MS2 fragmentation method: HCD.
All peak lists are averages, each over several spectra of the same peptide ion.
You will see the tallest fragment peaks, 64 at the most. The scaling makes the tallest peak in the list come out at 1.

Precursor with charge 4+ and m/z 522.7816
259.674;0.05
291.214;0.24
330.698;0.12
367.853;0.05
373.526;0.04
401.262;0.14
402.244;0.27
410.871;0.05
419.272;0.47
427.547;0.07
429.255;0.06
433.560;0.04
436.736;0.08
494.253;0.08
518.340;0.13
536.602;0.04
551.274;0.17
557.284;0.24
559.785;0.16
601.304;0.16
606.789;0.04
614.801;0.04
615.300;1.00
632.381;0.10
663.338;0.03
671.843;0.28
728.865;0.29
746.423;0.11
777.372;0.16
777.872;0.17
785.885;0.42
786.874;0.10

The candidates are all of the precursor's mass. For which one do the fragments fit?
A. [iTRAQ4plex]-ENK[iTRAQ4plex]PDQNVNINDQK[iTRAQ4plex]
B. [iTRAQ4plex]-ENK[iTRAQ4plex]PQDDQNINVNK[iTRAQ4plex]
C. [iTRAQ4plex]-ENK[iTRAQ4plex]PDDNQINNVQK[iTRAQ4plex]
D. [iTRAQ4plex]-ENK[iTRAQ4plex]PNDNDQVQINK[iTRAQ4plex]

Result: C, [iTRAQ4plex]-ENK[iTRAQ4plex]PDDNQINNVQK[iTRAQ4plex].

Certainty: 99%
Peak annotations: 615.300 b8 2+ | 419.272 y2 | 785.885 b11 2+ | 728.865 b10 2+ | 671.843 b9 2+ | 402.244 y2-NH3 | 291.214 y1 | 551.274 b7 2+ | 777.872 b11-NH3 2+ isotope | 777.372 b11-NH3 2+ | 401.262 y2-H2O | 518.340 y3 | 330.698 b3 2+ | 746.423 y5 | 632.381 y4 | 494.253 b6 2+ | 436.736 b5 2+ | 259.674 y3 2+ | 606.789 b8-NH3 2+